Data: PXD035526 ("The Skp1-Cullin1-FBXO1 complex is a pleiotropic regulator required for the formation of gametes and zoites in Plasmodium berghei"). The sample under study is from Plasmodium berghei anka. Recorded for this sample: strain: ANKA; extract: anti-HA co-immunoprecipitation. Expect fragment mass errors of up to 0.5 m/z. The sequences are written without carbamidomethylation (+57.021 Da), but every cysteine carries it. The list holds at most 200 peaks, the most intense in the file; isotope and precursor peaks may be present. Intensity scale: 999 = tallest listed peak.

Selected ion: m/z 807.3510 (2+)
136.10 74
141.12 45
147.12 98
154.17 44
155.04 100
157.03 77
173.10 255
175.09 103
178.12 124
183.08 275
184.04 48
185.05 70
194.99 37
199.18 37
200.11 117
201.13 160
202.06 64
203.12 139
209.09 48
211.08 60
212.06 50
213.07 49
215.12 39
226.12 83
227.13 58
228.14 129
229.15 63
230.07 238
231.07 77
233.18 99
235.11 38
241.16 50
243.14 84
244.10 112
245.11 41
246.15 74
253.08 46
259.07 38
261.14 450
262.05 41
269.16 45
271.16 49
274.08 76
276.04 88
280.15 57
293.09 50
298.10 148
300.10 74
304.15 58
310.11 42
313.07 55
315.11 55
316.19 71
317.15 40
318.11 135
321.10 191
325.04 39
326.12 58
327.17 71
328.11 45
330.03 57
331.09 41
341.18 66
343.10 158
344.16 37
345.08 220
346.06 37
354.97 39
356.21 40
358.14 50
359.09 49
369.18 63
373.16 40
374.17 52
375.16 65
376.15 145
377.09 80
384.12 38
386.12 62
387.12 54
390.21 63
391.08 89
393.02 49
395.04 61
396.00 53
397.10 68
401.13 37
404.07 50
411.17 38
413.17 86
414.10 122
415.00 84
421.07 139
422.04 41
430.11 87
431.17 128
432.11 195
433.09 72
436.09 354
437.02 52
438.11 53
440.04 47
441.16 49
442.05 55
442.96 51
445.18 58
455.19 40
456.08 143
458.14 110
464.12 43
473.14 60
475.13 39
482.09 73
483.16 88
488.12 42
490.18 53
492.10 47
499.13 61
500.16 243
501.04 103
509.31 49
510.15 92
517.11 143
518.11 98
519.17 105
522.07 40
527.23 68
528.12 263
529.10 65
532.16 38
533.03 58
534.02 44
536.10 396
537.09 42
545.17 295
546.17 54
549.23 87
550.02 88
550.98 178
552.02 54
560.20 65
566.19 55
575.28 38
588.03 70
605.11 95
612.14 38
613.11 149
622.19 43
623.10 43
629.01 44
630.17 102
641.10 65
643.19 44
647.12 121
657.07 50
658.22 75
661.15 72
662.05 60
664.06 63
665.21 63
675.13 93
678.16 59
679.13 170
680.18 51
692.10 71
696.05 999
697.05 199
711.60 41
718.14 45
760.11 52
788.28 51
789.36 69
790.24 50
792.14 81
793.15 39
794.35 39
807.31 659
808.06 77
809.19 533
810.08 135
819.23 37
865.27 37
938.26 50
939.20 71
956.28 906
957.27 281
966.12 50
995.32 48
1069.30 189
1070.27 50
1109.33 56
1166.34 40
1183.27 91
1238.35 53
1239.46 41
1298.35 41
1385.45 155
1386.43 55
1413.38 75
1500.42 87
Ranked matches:
* ISDDNIFICCDNK - secure, 99%
Chemical formula: C66H104N18O25S2
Calculated monoisotopic mass: 1612.6861 Da
Error: +0.8 ppm
Bond coverage: 11 of 12
Residues whose order the peaks leave open: F7-I8
Peak identities:
  696.05 y5
  956.28 y7
  261.14 y2
  536.10 y4
  545.17 b5
  957.27 y7 isotope
  183.08 b2-H2O
  528.12 b5-NH3
  173.10 a2
  697.05 y5 isotope
  1069.30 y8
  679.13 y5-NH3
  201.13 b2
  298.10 b3-H2O
  376.15 y3
  517.11 a5
  431.17 b4
  244.10 y2-NH3
  519.17 y4-NH3
  147.12 y1
  1183.27 y9
  1500.42 y12
  413.17 b4-H2O
  243.14 y2-H2O
  792.14 y6-NH3
  658.22 b6
  1413.38 y11
  316.19 b3
  529.10 b5-NH3 isotope
  546.17 b5 isotope
  1238.35 b10
  680.18 y5-NH3 isotope
  788.28 b7-NH3
  938.26 y7-H2O
  1070.27 y8 isotope
  537.09 y4 isotope
  1239.46 b10 isotope
  1298.35 y10
  793.15 y6-NH3 isotope